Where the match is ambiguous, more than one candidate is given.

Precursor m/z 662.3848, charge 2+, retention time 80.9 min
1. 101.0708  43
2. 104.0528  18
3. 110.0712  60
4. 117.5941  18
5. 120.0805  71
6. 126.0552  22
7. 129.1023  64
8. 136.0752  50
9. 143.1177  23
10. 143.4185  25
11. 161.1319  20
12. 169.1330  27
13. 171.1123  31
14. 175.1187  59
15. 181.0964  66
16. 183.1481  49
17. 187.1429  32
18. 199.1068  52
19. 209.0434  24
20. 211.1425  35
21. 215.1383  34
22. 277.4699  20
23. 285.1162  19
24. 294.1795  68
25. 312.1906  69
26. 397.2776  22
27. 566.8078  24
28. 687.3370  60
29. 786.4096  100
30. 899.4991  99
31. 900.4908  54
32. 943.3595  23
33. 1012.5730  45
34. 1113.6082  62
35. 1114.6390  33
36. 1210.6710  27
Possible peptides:
- IPTILVTTFYR, 99%
Monoisotopic mass: 1322.7598 Da
Mass error: -3.6 ppm
Backbone bonds with an ion: 7 of 10
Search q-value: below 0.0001
Source protein: RND-type permease AcrB (acrB, A0A0K2GAM3)
Position in protein: 41-51
Precursor neutral mass: 1322.755 Da
Order not fixed by the main ion series: T7-Y10
Peak labels:
120.0805  imm(F)
136.0752  imm(Y)
171.1123  internal PT-CO
175.1187  y1
181.0964  internal PT-H2O
183.1481  a2
187.1429  internal TI-CO
199.1068  internal PT
211.1425  b2
215.1383  internal TI
294.1795  b3-H2O
312.1906  b3
687.3370  y5
786.4096  y6
899.4991  y7
1012.5730  y8
1113.6082  y9
1210.6710  y10

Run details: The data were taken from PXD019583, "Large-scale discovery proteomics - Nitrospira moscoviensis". The analysed material came from Nitrospira moscoviensis. Soluble proteins: bead/sonication lysis, TCA precipitation, urea, DTT/IAM, trypsin, high pH RP fractionation (8 fractions). Membranes: French press, ultracentrifugation, DDM solubilisation, LysC/trypsin/chymotrypsin digests, Oasis HLB. Nano-LC DDA on Q Exactive Plus, duplicate injections. Recorded for this sample: run type: fraction series; strain: M-1; genome: NZ_CP011801.1; material: cells; medium: NOB mineral salts medium with nitrite; setting: membrane bioreactor, steady state; extract: soluble protein fraction, high pH reversed-phase fractionated; fraction: high pH fraction 8. The peptides result from digestion with trypsin.